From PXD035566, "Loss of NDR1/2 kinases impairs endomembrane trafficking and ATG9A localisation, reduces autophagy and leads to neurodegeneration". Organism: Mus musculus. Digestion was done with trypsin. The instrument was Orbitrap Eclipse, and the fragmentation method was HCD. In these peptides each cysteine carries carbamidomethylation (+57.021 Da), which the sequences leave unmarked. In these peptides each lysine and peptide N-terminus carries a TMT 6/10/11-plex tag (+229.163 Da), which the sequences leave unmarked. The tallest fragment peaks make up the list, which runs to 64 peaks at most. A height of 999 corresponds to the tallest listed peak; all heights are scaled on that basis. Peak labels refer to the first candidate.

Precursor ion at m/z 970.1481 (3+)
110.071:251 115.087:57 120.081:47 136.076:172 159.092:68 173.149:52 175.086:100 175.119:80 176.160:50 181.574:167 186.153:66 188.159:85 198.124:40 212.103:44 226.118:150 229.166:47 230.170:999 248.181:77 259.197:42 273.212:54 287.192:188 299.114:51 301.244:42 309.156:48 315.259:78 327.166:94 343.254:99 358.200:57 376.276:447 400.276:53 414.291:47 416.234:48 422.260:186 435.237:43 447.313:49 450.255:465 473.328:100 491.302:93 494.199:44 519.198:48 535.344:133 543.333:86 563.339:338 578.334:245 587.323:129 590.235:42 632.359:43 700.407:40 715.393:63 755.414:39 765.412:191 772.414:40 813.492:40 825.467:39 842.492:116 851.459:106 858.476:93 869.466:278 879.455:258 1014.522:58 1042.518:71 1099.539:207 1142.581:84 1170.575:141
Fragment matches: tag ion at 230.170, b(2) at 450.255, y(1) at 376.276, b(3) at 563.339, y(6) at 869.466, b(5) at 879.455, imm H at 110.071, y(3) at 578.334, b(7) at 1099.539, b(4) at 765.412, b(1) at 287.192, a(2) at 422.260, imm Y at 136.076, internal PQ at 226.118, b(8) at 1170.575, a(3) at 535.344, y(6)-H2O at 851.459, internal PQT at 327.166, y(2) at 491.302, a(8) at 1142.581, b(6) at 1042.518, imm W at 159.092, y(4) at 715.393, a(6) at 1014.522, y(4) 2+ at 358.200, internal PQT-H2O at 309.156, internal PGHSD at 494.199, y(6) 2+ at 435.237, a(1) at 259.197, internal PQ-CO at 198.124, y(5) at 772.414
Match: GYIW[Oxidation]NYGAIPQTWEDPGHSDK (confidence 0.90)
Calculated monoisotopic mass: 2907.4234 Da
Error: -0.3 ppm
Share of listed intensity explained: 72%
From protein: Inorganic pyrophosphatase (Ppa1, Q9D819)
Location: 89-109
Measured neutral mass: 2907.422 Da